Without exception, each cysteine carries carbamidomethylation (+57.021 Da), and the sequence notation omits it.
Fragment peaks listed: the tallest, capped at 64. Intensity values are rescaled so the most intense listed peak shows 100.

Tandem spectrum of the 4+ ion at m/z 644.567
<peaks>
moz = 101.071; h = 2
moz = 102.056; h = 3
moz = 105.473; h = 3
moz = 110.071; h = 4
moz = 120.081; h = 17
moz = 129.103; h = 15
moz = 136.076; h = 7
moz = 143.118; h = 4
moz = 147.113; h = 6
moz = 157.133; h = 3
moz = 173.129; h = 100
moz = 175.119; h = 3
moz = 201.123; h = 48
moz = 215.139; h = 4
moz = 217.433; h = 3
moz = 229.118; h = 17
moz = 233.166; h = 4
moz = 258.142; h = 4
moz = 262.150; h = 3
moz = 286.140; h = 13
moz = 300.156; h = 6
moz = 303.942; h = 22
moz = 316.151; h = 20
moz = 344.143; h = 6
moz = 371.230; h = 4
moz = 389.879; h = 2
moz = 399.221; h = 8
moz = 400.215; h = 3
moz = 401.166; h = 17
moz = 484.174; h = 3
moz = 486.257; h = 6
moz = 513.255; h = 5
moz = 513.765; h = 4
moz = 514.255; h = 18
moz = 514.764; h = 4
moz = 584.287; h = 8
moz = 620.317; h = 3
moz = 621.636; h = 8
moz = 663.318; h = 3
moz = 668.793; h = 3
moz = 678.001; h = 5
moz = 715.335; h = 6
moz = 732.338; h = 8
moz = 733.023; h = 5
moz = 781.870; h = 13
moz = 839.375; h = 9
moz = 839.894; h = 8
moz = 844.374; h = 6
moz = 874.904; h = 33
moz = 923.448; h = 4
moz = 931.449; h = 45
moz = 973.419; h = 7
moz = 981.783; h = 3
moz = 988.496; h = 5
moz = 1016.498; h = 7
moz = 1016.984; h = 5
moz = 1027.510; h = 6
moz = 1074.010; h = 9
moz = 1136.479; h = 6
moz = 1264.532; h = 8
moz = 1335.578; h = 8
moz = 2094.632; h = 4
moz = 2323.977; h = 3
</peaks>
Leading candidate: SLDLDGIIADVKAQYEEMANHSR (prob. 99%)
Molecular formula: C109H175N31O39S; Intensity explained: 70%; Organism: Mus musculus; Measured neutral mass: 2574.239 Da; Residues whose order the peaks leave open: S1-L2, G6-I7, N20-H21
Peak assignments: 101.071 [Imm-Q], 102.056 [Imm-E], 110.071 [Imm-H], 136.076 [Imm-Y], 173.129 [a2], 175.119 [y1], 201.123 [b2], 229.118 [LD internal], 262.150 [y2], 286.140 [LDG internal], 300.156 [IAD internal], 316.151 [b3], 344.143 [DLD internal], 399.221 [LDGI internal], 401.166 [DLDG internal], 513.255 [y4], 584.287 [y5], 678.001 [y18 3+], 715.335 [y6], 732.338 [y12 2+], 781.870 [y13 2+], 839.375 [y14 2+], 844.374 [y7], 874.904 [y15 2+], 931.449 [y16 2+], 973.419 [y8], 1016.498 [y18 2+], 1074.010 [y19 2+], 1136.479 [y9], 1264.532 [y10], 1335.578 [y11]

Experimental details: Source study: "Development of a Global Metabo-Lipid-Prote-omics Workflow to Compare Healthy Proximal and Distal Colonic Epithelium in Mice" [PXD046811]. Species of origin: Mus musculus. Sample conditions: genotype: wild type; health: healthy. Protein digestion was performed with trypsin. Instrument: Q Exactive HF-X, HCD.